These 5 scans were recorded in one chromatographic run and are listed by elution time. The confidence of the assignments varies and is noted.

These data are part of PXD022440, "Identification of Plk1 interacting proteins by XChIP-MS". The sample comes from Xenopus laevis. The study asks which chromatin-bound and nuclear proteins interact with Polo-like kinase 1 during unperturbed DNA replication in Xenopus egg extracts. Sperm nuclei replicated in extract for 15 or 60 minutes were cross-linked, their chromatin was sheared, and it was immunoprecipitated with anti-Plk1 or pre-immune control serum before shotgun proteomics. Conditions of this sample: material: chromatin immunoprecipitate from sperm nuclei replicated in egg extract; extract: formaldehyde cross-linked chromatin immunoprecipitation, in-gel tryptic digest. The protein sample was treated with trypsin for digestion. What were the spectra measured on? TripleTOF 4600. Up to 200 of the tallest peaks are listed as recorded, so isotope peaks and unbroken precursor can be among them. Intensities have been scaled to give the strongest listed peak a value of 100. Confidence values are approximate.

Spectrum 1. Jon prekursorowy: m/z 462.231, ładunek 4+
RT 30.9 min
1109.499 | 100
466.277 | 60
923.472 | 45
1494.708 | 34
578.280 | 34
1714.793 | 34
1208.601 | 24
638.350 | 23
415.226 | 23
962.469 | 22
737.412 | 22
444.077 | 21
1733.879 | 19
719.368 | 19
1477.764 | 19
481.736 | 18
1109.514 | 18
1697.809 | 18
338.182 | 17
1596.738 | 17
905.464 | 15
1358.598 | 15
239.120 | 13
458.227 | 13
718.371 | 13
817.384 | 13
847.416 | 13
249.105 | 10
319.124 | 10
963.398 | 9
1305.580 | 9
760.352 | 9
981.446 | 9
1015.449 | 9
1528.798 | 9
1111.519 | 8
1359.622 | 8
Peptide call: ITHTGQVFDEHDYRK
Chance of being right: 0.90
Mods: none
Chemical formula: C81H120N24O26
Share of listed intensity explained: 44%
Neutral mass: 1844.895 Da
Residues whose order the peaks leave open: T2-H3, T4-Q6, F8-D9, H11-D12, Y13-K15
Assigned peaks:
- 466.28: y_3
- 578.28: y_14(3+)
- 718.37: y_5
- 737.41: b_7
- 847.42: y_6
- 1109.50: y_8
- 1111.52: b_10-NH3
- 1208.60: y_9
- 1494.71: y_12
- 1714.79: y_14-H2O

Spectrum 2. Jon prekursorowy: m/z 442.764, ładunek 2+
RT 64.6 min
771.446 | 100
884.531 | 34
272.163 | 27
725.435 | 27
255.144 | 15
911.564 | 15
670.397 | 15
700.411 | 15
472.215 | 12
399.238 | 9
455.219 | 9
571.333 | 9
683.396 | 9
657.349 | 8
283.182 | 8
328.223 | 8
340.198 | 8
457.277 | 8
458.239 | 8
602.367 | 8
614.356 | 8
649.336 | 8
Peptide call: LASQGIPAK
Chance of being right: 0.40
Runners-up: TLLVADPR [0.30]; something unlisted [0.30]
More than one sequence is compatible with the scan.
Neutral mass: 883.513 Da
Assigned peaks (first sequence):
- 272.16: b_3
- 700.41: y_7
- 771.45: y_8

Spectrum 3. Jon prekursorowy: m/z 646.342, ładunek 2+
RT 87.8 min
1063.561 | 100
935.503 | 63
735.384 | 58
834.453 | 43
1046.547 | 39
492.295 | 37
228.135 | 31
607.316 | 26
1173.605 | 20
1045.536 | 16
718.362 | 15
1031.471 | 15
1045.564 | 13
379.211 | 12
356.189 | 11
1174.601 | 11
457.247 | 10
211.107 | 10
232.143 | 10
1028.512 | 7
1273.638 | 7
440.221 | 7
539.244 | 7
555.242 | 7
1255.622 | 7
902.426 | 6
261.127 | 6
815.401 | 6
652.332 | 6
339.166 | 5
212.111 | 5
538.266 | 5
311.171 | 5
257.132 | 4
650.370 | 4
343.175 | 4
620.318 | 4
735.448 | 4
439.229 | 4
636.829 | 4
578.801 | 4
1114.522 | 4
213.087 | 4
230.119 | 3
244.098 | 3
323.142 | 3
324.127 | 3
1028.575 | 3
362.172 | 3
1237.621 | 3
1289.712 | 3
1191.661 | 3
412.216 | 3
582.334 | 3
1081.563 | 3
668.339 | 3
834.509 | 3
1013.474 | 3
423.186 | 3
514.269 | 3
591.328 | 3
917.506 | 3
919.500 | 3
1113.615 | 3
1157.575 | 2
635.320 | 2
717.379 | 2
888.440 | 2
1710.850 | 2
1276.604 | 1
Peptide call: no reliable match
Neutral mass: 1290.669 Da

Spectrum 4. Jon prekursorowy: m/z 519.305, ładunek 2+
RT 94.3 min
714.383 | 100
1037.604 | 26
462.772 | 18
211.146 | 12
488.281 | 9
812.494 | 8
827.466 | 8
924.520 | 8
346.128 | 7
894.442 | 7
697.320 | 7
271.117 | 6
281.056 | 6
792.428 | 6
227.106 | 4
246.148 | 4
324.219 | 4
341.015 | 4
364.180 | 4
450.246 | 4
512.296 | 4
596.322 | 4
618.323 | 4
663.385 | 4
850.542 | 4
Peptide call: IPLPELEAR
Chance of being right: 0.90
Mods: none
Chemical formula: C47H80N12O14
Share of listed intensity explained: 61%
Neutral mass: 1036.595 Da
Residues whose order the peaks leave open: P4-E5, L6-R9
Assigned peaks:
- 211.15: b_2
- 227.11: int(PE)
- 488.28: y_4
- 714.38: y_6
- 827.47: y_7
- 924.52: y_8
- 1037.60: prec

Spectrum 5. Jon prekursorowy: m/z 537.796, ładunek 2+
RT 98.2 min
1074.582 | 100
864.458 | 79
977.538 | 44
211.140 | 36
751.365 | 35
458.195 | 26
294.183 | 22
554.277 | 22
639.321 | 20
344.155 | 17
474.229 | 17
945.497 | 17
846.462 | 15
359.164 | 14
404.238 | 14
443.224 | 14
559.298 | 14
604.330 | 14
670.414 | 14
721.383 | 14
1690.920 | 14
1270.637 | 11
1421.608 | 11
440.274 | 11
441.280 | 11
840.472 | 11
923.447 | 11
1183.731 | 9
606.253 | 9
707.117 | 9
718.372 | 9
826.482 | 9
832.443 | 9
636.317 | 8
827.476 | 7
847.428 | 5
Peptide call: no peptide assigned
Neutral mass: 1073.577 Da